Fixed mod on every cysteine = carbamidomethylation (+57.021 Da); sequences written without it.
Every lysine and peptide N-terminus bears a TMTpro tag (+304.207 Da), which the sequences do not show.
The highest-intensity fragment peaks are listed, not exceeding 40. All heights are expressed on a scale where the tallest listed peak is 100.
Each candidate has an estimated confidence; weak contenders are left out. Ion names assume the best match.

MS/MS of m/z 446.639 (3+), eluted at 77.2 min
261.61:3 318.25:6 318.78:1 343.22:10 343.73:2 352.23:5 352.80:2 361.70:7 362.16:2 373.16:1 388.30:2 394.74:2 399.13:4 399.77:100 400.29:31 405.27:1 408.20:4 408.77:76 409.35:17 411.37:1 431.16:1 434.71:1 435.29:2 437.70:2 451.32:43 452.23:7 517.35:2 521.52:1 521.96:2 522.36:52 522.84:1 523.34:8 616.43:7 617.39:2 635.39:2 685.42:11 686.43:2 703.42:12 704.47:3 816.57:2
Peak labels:
  399.77 b5-H2O++
  408.77 b5++
  522.36 y2
  451.32 y1
  703.42 b4
  685.42 b4-H2O
  343.22 b4-H2O++
  361.70 y4++
  452.23 y1 13C
  616.43 b3
  318.25 y3++
  352.23 b4++
  261.61 y2++
  816.57 b5
  686.43 b4-H2O 13C
Proposed sequence: LVVSLAK
Chance of being right: 99%
Chemical formula: C50[13C]14H114N10[15N]4O15 | Explained intensity: 78% | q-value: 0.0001 | Protein: RNA polymerase sigma factor SigA (sigA, A0A291QGY4) | Location: 286-292 | Order not shown by the fragments: L1-V3

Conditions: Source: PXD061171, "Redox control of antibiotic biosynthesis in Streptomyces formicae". Sample from Streptomyces formicae. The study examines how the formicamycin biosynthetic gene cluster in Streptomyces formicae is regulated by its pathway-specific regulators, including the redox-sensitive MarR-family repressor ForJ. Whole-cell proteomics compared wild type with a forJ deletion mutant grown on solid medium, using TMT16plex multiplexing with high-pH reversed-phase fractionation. The protease used was trypsin. The instrument in this experiment was Orbitrap Eclipse; ions were fragmented by CID. Expect fragment mass errors of up to 0.5 m/z.